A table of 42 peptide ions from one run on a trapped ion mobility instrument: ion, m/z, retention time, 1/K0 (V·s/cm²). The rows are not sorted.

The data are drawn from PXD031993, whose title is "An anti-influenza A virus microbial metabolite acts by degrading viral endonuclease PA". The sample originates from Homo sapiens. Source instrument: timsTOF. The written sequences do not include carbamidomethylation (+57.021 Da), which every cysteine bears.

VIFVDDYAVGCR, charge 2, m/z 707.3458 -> 1/K0 1.004, RT 51.2 min
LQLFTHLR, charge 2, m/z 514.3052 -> 1/K0 0.884, RT 39.8 min
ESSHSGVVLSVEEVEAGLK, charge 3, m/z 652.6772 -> 1/K0 0.957, RT 56.9 min
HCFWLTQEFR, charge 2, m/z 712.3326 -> 1/K0 0.999, RT 52.2 min
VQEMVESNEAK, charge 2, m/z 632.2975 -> 1/K0 0.944, RT 10.7 min
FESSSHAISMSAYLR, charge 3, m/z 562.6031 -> 1/K0 0.829, RT 41.2 min
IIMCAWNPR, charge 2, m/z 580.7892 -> 1/K0 0.910, RT 43.5 min
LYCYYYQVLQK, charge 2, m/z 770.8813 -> 1/K0 1.057, RT 52.4 min
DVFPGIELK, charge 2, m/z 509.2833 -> 1/K0 0.842, RT 60.8 min
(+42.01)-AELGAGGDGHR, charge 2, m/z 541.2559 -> 1/K0 0.894, RT 13.2 min
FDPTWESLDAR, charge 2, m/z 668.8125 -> 1/K0 0.959, RT 50.6 min
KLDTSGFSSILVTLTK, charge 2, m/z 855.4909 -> 1/K0 1.119, RT 77.1 min
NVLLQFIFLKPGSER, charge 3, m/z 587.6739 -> 1/K0 0.885, RT 79.4 min
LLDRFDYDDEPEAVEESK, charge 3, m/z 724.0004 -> 1/K0 0.895, RT 42.7 min
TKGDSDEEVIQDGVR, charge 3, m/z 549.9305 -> 1/K0 0.814, RT 17.6 min
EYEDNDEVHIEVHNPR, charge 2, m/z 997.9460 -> 1/K0 1.182, RT 21.7 min
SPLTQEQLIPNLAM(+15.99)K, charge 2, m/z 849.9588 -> 1/K0 1.094, RT 57.1 min
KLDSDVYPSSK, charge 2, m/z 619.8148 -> 1/K0 0.948, RT 12.3 min
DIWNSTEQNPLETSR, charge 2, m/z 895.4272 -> 1/K0 1.084, RT 51.4 min
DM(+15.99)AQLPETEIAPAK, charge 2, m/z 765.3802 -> 1/K0 1.037, RT 34.8 min
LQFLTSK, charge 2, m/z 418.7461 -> 1/K0 0.788, RT 33.5 min
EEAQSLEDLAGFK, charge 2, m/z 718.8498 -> 1/K0 0.997, RT 53.5 min
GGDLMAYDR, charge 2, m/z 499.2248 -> 1/K0 0.843, RT 23.8 min
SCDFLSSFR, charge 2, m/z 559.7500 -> 1/K0 0.885, RT 51.9 min
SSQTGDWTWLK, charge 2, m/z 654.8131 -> 1/K0 0.942, RT 52.3 min
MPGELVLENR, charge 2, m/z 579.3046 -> 1/K0 0.921, RT 39.8 min
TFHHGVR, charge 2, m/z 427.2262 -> 1/K0 0.798, RT 4.9 min
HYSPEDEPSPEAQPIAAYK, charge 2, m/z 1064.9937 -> 1/K0 1.204, RT 29.6 min
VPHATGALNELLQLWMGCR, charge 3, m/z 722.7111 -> 1/K0 0.880, RT 87.2 min
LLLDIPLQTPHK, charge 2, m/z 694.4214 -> 1/K0 1.017, RT 59.9 min
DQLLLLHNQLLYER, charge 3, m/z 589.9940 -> 1/K0 0.831, RT 63.2 min
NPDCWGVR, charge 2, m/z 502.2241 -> 1/K0 0.852, RT 21.4 min
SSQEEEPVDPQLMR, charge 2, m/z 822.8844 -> 1/K0 1.059, RT 33.9 min
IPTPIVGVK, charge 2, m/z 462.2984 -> 1/K0 0.802, RT 38.8 min
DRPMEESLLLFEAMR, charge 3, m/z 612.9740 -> 1/K0 0.928, RT 77.5 min
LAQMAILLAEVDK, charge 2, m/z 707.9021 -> 1/K0 0.993, RT 75.5 min
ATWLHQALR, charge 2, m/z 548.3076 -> 1/K0 0.914, RT 27.6 min
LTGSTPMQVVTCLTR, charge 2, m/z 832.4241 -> 1/K0 1.074, RT 62.6 min
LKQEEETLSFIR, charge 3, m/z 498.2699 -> 1/K0 0.800, RT 39.2 min
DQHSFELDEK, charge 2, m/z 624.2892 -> 1/K0 0.927, RT 19.6 min
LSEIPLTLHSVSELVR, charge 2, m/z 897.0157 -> 1/K0 1.252, RT 69.2 min
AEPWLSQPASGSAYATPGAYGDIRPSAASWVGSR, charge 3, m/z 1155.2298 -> 1/K0 1.122, RT 64.2 min